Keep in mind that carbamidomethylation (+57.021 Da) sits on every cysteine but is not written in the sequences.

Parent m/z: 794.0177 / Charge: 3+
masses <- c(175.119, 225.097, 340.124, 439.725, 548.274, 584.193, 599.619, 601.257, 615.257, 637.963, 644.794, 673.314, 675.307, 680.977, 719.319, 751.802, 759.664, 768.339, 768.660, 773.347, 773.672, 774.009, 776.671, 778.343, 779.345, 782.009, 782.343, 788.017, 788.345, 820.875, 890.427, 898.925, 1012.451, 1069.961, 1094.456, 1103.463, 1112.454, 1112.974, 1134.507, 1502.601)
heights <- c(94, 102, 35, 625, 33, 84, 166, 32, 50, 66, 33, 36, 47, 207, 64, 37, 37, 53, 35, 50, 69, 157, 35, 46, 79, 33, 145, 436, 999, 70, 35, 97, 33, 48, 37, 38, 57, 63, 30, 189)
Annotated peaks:
y1	175.119
y5	548.274
y8(2+)	439.725
y12(2+)	644.794
y13(2+)	673.314
y16(2+)	820.875
y17(2+)	898.925
y19(3+)	680.977
y20(3+)	719.319
b2	225.097
b3	340.124
b5	584.193
b11(2+)	615.257
b14	1502.601
b14(2+)	751.802
b21(2+)	1103.463
y11-17	1134.507
y19-17(2+)	1012.451
y20-17(2+)	1069.961
b21-18(2+)	1094.456
p-18(3+)	788.017
p-17(3+)	788.345
Peptide: SHDEDRASHGHSADSSRQSGTR
Match probability: 0.90
Mods: none
Formula: C90H142N38O39
Explained intensity: 74%
Protein's organism: Homo sapiens
Neutral mass: 2379.031 Da
Residues the ladder does not order: S1-H2, E4-D5, A7-H9, S12-D14, S15-R17, Q18-T21

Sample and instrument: The sample under study is from Homo sapiens. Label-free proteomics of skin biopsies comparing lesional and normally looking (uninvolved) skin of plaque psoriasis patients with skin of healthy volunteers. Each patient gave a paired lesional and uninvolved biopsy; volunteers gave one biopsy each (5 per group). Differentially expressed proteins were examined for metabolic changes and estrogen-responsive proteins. Recorded for this sample: material: healthy skin; clinical group: healthy volunteer. Digest: trypsin. Peptides were fragmented with HCD and the spectra were recorded on Q Exactive.